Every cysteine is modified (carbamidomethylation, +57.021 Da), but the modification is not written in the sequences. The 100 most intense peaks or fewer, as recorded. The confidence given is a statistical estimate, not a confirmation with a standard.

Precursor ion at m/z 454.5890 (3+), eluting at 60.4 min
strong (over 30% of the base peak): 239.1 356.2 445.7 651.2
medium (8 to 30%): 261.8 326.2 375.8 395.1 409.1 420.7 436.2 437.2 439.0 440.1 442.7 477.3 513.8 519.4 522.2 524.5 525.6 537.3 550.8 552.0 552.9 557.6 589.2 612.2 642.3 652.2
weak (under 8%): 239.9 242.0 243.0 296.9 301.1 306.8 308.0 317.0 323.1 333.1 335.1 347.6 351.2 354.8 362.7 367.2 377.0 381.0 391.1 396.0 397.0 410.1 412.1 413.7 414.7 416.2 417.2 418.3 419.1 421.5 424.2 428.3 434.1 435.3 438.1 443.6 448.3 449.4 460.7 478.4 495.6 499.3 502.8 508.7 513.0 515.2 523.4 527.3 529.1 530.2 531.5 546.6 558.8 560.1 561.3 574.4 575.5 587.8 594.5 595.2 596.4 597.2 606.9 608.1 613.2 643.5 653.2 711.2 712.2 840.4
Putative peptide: RIDNLVEIFSR
P(correct): 0.99
Lower-ranked matches: -
Chemical formula: C60H100N18O18 | Calculated mass: 1360.7463 Da | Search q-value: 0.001 | Measured neutral mass: 1360.745 Da | Order not fixed by the main ion series: R1-N4, S10-R11
Ion assignments: 326.2: y5++, 356.2: b6++, 375.8: y6++, 409.1: y3, 420.7: b7++, 477.3: b8++, 499.3: b4, 522.2: y4, 523.4: y4 iso1, 550.8: b9++, 612.2: b5, 613.2: b5 iso1, 651.2: y5, 652.2: y5 iso1, 711.2: b6, 840.4: b7

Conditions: Peptides were generated by digestion with trypsin. For these spectra the fragmentation method was CID. Fragment masses are of low resolution, good to about 0.5 m/z.